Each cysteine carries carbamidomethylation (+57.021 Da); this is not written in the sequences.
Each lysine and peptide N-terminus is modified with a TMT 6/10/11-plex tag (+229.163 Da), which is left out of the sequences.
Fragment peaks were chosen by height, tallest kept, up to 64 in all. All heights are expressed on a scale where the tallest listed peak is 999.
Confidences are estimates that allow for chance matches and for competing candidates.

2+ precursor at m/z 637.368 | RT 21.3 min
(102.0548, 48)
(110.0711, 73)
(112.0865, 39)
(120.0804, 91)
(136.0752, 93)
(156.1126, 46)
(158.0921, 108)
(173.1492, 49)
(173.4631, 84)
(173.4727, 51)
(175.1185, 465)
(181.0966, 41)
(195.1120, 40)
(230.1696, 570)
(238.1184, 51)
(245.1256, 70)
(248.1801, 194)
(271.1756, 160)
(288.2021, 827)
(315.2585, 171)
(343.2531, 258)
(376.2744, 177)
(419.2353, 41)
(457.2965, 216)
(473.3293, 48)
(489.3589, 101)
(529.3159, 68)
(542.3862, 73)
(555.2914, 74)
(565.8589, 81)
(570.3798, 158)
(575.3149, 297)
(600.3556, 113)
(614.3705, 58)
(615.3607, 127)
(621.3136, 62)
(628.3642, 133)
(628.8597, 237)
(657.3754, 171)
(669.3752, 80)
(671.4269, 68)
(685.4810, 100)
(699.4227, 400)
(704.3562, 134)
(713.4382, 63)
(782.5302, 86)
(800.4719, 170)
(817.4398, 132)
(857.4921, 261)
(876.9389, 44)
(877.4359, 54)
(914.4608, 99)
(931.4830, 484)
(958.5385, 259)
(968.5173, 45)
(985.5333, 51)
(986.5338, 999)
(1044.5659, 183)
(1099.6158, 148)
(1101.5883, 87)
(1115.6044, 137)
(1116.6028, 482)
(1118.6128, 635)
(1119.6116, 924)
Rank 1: LNLETGELR (prob. 99%)
PTMs: only the fixed ones
Calculated mass: 1272.7241 Da
Intensity explained: 59%
Backbone bonds with an ion: 8 of 8
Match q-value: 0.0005
Residues whose order the peaks leave open: none
Fragment ions: 102.05 -> Imm-E | 112.09 -> Imm-R-NH3 | 158.09 -> y1-NH3 | 175.12 -> y1 | 230.17 -> whole tag | 271.18 -> y2-NH3 | 288.20 -> y2 | 315.26 -> a1 | 343.25 -> b1 | 457.30 -> b2 | 542.39 -> a3 | 570.38 -> b3 | 575.31 -> y5 | 628.36 -> p-H2O++ | 628.86 -> p-NH3++ | 671.43 -> a4 | 699.42 -> b4 | 704.36 -> y6 | 800.47 -> b5 | 817.44 -> y7 | 857.49 -> b6 | 914.46 -> y8-NH3 | 931.48 -> y8 | 958.54 -> a7 | 968.52 -> b7-H2O | 986.53 -> b7 | 1099.62 -> b8

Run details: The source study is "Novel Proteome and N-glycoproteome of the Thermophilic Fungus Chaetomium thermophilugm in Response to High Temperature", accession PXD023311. The analysed material came from Thermochaetoides thermophila. Recorded for this sample: strain: CGMCC 3.17990; material: mycelium; medium: CCM medium; time: 3 days growth; temperature: 30, 50 and 55 °C mixed in one TMT set; fraction: 16. enzyme=trypsin. Instrument used: Q Exactive Plus. Fragmentation used: HCD.